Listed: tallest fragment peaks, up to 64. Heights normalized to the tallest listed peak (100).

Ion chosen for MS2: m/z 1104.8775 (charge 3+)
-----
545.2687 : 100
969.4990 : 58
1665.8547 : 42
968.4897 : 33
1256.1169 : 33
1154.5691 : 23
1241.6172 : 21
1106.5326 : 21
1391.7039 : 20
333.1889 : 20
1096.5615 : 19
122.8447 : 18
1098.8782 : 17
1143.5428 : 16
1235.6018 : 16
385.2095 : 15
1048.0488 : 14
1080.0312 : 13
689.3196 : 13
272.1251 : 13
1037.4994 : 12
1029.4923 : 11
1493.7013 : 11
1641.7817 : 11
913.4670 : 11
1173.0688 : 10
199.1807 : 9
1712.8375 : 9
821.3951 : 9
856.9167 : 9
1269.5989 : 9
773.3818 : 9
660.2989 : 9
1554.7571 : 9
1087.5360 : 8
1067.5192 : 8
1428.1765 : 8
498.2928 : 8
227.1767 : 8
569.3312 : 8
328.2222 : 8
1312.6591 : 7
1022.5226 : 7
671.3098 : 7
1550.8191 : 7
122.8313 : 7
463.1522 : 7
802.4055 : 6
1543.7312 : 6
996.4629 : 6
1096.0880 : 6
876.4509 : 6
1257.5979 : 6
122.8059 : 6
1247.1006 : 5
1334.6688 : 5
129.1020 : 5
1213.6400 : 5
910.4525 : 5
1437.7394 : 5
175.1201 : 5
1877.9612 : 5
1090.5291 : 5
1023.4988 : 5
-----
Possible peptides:
  ILTMDDLPKPDHTKVDSHDWPLSTTMYR - very likely
Modifications: none
Formula: C146H226N38O46S2
Calculated mass: 3311.5955 Da
Precursor mass error: +4.6 ppm
Share of listed intensity explained: 31%
Backbone bonds with an ion: 11 of 27
Protein match: Coenzyme F420-reducing hydrogenase delta subunit (fruD, Q6LXG8)
Organism: Methanococcus maripaludis
Fragment matches:
-----
545.2687 : 100 "n/a"
969.4990 : 58 "n/a"
1665.8547 : 42 "n/a"
968.4897 : 33 "y8"
1256.1169 : 33 "y21^2"
1154.5691 : 23 "y9"
1241.6172 : 21 "n/a"
1106.5326 : 21 "n/a"
1391.7039 : 20 "n/a"
333.1889 : 20 "n/a"
1096.5615 : 19 "n/a"
122.8447 : 18 "n/a"
1098.8782 : 17 "p-H2O^3"
1143.5428 : 16 "y19^2"
1235.6018 : 16 "n/a"
385.2095 : 15 "n/a"
1048.0488 : 14 "n/a"
1080.0312 : 13 "b19^2"
689.3196 : 13 "b6"
272.1251 : 13 "n/a"
1037.4994 : 12 "y17^2"
1029.4923 : 11 "y26^3"
1493.7013 : 11 "y12"
1641.7817 : 11 "n/a"
913.4670 : 11 "n/a"
1173.0688 : 10 "b20^2"
199.1807 : 9 "a2"
1712.8375 : 9 "n/a"
821.3951 : 9 "n/a"
856.9167 : 9 "n/a"
1269.5989 : 9 "y10"
773.3818 : 9 "n/a"
660.2989 : 9 "n/a"
1554.7571 : 9 "n/a"
1087.5360 : 8 "n/a"
1067.5192 : 8 "n/a"
1428.1765 : 8 "n/a"
498.2928 : 8 "n/a"
227.1767 : 8 "b2"
569.3312 : 8 "n/a"
328.2222 : 8 "b3"
1312.6591 : 7 "y22^2"
1022.5226 : 7 "b18^2"
671.3098 : 7 "n/a"
1550.8191 : 7 "n/a"
122.8313 : 7 "n/a"
463.1522 : 7 "int(TMDD)"
802.4055 : 6 "b7"
1543.7312 : 6 "y26^2"
996.4629 : 6 "n/a"
1096.0880 : 6 "n/a"
876.4509 : 6 "n/a"
1257.5979 : 6 "n/a"
122.8059 : 6 "n/a"
1247.1006 : 5 "y21-H2O^2"
1334.6688 : 5 "n/a"
129.1020 : 5 "n/a"
1213.6400 : 5 "n/a"
910.4525 : 5 "n/a"
1437.7394 : 5 "n/a"
175.1201 : 5 "y1"
1877.9612 : 5 "n/a"
1090.5291 : 5 "n/a"
1023.4988 : 5 "n/a"
-----
Likely interfering peptide: DGVILASYGVEHPVLDPDTGR, charge 2, m/z 1105.56; its peaks: 272.1251 -> b3, 333.1889 -> y3, 385.2095 -> b4, 498.2928 -> b5, 545.2687 -> y5, 569.3312 -> b6, 660.2989 -> y6, 773.3818 -> y7, 876.4509 -> b9, 969.4990 -> y9, 1235.6018 -> y11, 1241.6172 -> b12, 1334.6688 -> y12, 1391.7039 -> y13, 1437.7394 -> b14, 1550.8191 -> b15, 1554.7571 -> y14, 1665.8547 -> b16, 1712.8375 -> y16

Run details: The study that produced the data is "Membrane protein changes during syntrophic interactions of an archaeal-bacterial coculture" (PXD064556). Species in the dataset: Nitratidesulfovibrio vulgaris str. Hildenborough and Methanococcus maripaludis S2. Sample details: treatment: monoculture; material: whole cells; medium: CCMA medium, anaerobic, 37 °C; time: stationary phase. Digest: trypsin. For these measurements the instrument was Orbitrap Exploris 480 and fragmentation was done by HCD.